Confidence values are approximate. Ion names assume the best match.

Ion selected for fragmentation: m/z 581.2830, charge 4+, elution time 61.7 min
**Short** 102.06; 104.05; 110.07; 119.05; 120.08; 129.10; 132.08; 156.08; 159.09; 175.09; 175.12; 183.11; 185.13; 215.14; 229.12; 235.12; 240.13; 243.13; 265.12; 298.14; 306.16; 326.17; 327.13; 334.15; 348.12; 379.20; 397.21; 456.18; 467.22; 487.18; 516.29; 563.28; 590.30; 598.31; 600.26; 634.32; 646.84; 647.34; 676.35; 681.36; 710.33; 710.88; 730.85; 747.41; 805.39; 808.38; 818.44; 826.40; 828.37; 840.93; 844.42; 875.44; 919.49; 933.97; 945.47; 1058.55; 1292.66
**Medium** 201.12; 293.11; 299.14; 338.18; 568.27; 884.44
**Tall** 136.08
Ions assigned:
102.06,Imm-E
104.05,Imm-M
110.07,Imm-H
136.08,Imm-Y
175.12,y1
201.12,internal EV-CO
215.14,internal LT
229.12,internal EV
235.12,internal PH
265.12,internal TY
293.11,internal YE
299.14,a2
327.13,b2
338.18,y2
348.12,internal SME
456.18,b3
467.22,y3
568.27,y4
598.31,y9 2+
646.84,y10 2+
647.34,y10 2+ isotope
681.36,y5
710.88,y11 2+
730.85,b12-H2O 2+
840.93,y13 2+
844.42,y6
875.44,y14-H2O 2+
884.44,y14 2+
933.97,y15 2+
945.47,y7
1058.55,y8
1292.66,y10
Matches:
1) YYEVSMEKPHLTYLTEYR	0.99
Theoretical neutral mass: 2321.1038 Da
Error: -0.4 ppm
Cleavages seen: 15 of 17
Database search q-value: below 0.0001
Organism: Mus musculus
Neutral mass: 2321.103 Da

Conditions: This sample is of Mus musculus origin. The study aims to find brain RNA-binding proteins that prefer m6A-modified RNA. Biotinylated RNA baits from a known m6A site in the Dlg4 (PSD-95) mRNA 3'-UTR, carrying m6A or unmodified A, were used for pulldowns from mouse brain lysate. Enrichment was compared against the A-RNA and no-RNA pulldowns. The sample: material: brain lysate; extract: RNA pulldown eluate (biotin elution). For digestion, trypsin was used. Measurements were performed with Q Exactive HF as the instrument.